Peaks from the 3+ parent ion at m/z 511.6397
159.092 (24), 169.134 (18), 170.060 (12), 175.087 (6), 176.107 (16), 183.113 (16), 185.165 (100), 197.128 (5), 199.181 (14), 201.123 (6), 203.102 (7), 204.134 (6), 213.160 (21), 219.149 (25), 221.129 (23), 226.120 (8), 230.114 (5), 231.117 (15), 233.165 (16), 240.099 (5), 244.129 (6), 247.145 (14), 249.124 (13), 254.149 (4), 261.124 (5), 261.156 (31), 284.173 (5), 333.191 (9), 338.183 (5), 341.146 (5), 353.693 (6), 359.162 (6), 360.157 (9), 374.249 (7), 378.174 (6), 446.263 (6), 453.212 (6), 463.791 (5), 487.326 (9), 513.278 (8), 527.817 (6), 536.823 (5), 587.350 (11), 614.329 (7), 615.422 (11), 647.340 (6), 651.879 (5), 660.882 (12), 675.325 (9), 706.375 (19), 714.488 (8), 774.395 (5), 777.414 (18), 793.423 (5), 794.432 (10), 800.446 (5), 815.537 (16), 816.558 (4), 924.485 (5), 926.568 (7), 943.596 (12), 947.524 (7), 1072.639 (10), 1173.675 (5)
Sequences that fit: {"VIFTEQTVKLINK": "99%"}
Molecular formula: C71H121N17O20
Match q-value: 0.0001
Precursor neutral mass: 1531.897 Da
Stretches of unproven order: V1-I2, N12-K13
Peak labels:
159.092 24 none
169.134 18 none
170.060 12 none
175.087 6 none
176.107 16 none
183.113 16 none
185.165 100 a2
197.128 5 none
199.181 14 none
201.123 6 none
203.102 7 none
204.134 6 none
213.160 21 b2
219.149 25 none
221.129 23 none
226.120 8 none
230.114 5 none
231.117 15 none
233.165 16 none
240.099 5 none
244.129 6 y2-NH3
247.145 14 none
249.124 13 none
254.149 4 none
261.124 5 none
261.156 31 y2
284.173 5 none
333.191 9 none
338.183 5 none
341.146 5 none
353.693 6 none
359.162 6 none
360.157 9 none
374.249 7 none
378.174 6 none
446.263 6 none
453.212 6 none
463.791 5 y8-NH3^2
487.326 9 y4
513.278 8 none
527.817 6 y9-H2O^2
536.823 5 y9^2
587.350 11 y10^2
614.329 7 none
615.422 11 y5
647.340 6 none
651.879 5 y11-H2O^2
660.882 12 y11^2
675.325 9 none
706.375 19 none
714.488 8 y6
774.395 5 none
777.414 18 none
793.423 5 none
794.432 10 none
800.446 5 none
815.537 16 y7
816.558 4 none
924.485 5 none
926.568 7 y8-NH3
943.596 12 y8
947.524 7 none
1072.639 10 y9
1173.675 5 none
Probably mixed in: VFAPYLEGK (2+, m/z 512.28): y2 204.134, b2 247.145, y4 446.263, y6 706.375, y7 777.414, y8 924.485

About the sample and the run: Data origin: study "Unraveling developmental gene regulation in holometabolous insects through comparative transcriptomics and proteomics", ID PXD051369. In terms of species, the sample is from Bombyx mori. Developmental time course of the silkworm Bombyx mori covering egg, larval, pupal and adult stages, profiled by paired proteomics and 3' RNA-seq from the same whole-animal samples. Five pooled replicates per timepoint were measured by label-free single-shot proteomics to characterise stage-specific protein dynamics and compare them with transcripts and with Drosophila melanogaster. The peptides result from digestion with trypsin. Instrument: Orbitrap Exploris 480 (fragmentation by HCD).